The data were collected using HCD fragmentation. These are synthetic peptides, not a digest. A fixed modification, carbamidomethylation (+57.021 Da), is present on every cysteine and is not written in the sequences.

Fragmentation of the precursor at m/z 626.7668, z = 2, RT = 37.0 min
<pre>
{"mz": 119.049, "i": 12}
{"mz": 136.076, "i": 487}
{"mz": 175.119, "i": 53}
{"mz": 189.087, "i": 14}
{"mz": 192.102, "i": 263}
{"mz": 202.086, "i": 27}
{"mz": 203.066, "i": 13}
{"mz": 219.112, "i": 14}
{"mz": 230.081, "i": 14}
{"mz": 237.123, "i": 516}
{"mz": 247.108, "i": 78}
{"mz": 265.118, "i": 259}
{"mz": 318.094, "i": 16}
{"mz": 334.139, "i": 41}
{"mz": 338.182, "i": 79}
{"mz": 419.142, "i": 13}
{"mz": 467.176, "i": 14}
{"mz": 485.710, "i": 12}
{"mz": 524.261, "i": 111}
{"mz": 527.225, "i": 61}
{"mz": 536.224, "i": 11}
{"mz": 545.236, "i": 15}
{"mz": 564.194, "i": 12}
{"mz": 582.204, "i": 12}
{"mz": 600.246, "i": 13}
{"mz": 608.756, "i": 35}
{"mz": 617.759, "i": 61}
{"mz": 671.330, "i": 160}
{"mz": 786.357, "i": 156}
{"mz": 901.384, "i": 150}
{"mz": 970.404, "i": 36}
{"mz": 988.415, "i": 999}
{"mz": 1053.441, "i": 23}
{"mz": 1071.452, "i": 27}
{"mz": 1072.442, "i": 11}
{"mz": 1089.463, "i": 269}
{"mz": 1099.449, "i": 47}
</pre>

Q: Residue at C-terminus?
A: Arginine [R].

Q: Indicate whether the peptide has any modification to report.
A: Modifications to report: none.

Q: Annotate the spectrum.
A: 136.076: immonium Y | 175.119: y1 | 189.087: int TS | 203.066: int SD | 237.123: a2 | 247.108: b2-18 | 265.118: b2 | 318.094: int SDD | 334.139: b3-18 | 338.182: y2 | 419.142: int TSDD | 467.176: b4 | 485.710: y7-18(2+) | 524.261: y3 | 545.236: y8(2+) | 564.194: b5-18 | 582.204: b5 | 617.759: prec-18(2+) | 671.330: y4 | 786.357: y5 | 901.384: y6 | 970.404: y7-18 | 988.415: y7 | 1071.452: y8-18 | 1072.442: y8-17 | 1089.463: y8

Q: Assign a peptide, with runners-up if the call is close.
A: YTSDDFWYR
Estimated probability: 0.99

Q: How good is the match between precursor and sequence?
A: Compared with the calculated m/z (626.7671), the error amounts to -0.5 ppm.